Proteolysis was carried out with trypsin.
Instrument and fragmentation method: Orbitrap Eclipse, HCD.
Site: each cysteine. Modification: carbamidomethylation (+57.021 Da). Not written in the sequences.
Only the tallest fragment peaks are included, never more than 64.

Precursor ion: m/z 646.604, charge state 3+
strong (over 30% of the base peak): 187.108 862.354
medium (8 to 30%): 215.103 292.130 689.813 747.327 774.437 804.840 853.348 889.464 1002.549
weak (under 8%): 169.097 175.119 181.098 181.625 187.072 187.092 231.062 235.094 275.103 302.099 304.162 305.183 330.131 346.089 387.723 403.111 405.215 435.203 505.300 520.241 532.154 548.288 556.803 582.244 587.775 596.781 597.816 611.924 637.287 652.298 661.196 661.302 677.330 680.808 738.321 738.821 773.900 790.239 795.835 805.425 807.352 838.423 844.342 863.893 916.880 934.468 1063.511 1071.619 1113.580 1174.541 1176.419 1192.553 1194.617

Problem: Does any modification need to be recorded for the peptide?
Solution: None.

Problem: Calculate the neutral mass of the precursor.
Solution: The value is 1936.790 Da, the product of (m/z − 1.00728) and 3.

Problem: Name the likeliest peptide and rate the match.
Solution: DVDDDGEEEEKELMER
Reliability: 0.99
Runners-up: none

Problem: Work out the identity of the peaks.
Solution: y1+ 175.119, y2+ 304.162, y3+ 435.203, y4+ 548.288, y5+ 677.330, y6+ 805.425, y7+ 934.468, y8+ 1063.511, y9+ 1192.553, y9++ 596.781, y10++ 661.302, y11++ 689.813, y12++ 747.327, y13++ 804.840, y14++ 862.354, b2+ 215.103, b3+ 330.131, y9-H2O+ 1174.541, y9-H2O++ 587.775, y10-H2O++ 652.298, y11-H2O++ 680.808, y12-H2O++ 738.321, y13-H2O++ 795.835, y14-H2O++ 853.348, a2+ 187.108, internal-GE 187.072, internal-DD 231.062, internal-DGE 302.099, internal-DDD 346.089, internal-DDDG 403.111, y12-H2O++ M+1 738.821
Probably co-isolated: YQLDPTASISAK (2+), giving b2+ 292.130, y3+ 305.183, b3+ 405.215, y5+ 505.300, b4+ 520.241, y8+ 774.437, y9+ 889.464, y10+ 1002.549